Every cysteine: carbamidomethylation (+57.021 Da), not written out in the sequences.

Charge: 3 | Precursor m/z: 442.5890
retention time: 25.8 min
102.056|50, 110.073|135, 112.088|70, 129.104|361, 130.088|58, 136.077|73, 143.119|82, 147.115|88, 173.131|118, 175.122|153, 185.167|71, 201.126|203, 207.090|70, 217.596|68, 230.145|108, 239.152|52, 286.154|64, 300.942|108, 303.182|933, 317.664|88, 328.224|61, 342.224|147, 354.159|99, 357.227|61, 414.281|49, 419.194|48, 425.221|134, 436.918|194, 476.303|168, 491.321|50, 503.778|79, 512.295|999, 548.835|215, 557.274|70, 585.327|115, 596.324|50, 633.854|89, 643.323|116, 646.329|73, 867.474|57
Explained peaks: {"512.30": "b9 2+", "303.18": "y2", "201.13": "int SL", "436.92": "p-NH3 3+", "175.12": "y1", "342.22": "b6 2+", "173.13": "int SL-CO", "643.32": "y5", "585.33": "y10 2+", "503.78": "b9-NH3 2+", "112.09": "imm. R-NH3", "286.15": "y2-NH3", "357.23": "b3"}
Leading candidate: RSLIGRPQDQR
Confidence: 90%
Elemental formula: C54H96N22O17 | Error: +9.6 ppm | Intensity explained: 56% | Bonds covered: 5 of 10 | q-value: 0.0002 | Source protein: Large ribosomal subunit protein uL30 (rpmD, A0A1D2L5G8) | Location: 11-21 | Stretches of unproven order: S2-L3, I4-R6, P7-D9

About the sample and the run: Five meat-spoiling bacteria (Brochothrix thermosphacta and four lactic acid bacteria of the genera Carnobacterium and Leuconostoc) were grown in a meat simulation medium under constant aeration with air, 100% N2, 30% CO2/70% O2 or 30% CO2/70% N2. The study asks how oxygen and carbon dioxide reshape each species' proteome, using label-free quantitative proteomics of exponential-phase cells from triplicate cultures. Conditions of this sample: material: bacterial cells; medium: meat simulation medium; time: exponential growth phase. The protease used was trypsin. Recorded with HCD fragmentation (instrument: Q Exactive HF-X).